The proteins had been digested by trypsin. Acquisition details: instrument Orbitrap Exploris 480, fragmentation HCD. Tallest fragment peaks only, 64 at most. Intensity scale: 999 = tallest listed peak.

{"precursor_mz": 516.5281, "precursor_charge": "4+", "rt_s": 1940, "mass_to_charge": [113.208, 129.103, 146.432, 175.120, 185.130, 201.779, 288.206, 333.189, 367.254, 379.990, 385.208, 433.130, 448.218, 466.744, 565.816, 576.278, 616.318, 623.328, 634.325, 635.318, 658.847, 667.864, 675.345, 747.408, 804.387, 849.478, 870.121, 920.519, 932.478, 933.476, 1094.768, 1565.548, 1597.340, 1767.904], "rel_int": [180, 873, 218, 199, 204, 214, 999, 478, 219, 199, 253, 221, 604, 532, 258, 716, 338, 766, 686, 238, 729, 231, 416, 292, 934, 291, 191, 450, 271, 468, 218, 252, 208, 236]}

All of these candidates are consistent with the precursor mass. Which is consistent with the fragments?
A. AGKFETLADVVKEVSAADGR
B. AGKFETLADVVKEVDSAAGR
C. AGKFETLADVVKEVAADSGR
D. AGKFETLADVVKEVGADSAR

D, AGKFETLADVVKEVGADSAR. The matched b and y ions number 12 for A, 12 for B, 12 for C and 14 for D.

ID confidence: confident, 99%
Ions assigned: y1 at 175.120, y3 at 333.189, y4 at 448.218, y6 at 576.278, y7 at 675.345, y8 at 804.387, y9 at 932.478, y9²⁺ at 466.744, y11²⁺ at 565.816, y12²⁺ at 623.328, y13²⁺ at 658.847, b6 at 634.325, b7 at 747.408, b9 at 933.476, b6-H2O at 616.318, internal LA at 185.130, internal ADVV at 385.208